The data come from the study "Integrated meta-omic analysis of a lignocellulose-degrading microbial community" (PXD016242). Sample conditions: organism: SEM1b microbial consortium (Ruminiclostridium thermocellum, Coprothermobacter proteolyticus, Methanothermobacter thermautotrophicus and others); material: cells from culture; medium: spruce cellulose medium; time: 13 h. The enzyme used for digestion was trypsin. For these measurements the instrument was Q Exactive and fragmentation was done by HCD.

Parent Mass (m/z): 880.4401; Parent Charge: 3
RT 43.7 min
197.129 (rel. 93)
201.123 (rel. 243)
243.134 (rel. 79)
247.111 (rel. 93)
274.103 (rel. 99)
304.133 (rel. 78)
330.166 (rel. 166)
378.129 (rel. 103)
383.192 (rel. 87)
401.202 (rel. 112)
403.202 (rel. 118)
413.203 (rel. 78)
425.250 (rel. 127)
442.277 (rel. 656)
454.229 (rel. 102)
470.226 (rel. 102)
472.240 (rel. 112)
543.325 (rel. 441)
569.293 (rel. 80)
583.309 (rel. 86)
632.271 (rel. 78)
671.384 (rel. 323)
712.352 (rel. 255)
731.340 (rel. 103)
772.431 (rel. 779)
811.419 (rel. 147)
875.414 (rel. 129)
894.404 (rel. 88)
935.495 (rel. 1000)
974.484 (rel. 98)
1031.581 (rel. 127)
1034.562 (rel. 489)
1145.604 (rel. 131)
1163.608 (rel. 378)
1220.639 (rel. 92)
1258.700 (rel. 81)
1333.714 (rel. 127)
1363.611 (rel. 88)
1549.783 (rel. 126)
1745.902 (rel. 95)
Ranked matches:
* SLQ(+0.98)AAC(+57.02)VYPVSEGLEVYTQTPAVR 0.99
PTMs: deamidation on Q3 and carbamidomethylation on C6 | Calculated mass: 2638.2949 Da | Precursor mass error: +1.4 ppm | Explained intensity: 82%
Ion assignments:
442.277  y4
543.325  y5
671.384  y6
772.431  y7
935.495  y8
1034.562  y9
1163.608  y10
1333.714  y12
1549.783  y14
1745.902  y16
201.123  b2
330.166  b3
401.202  b4
472.240  b5
632.271  b6
731.340  b7
894.404  b8
1363.611  b13
425.250  y4-NH3
1145.604  y10-H2O
383.192  b4-H2O
454.229  b5-H2O
197.129  internal-PV
243.134  internal-LQ(+0.98)
274.103  internal-SEG
413.203  internal-PVSE
470.226  internal-PVSEG
583.309  internal-PVSEGL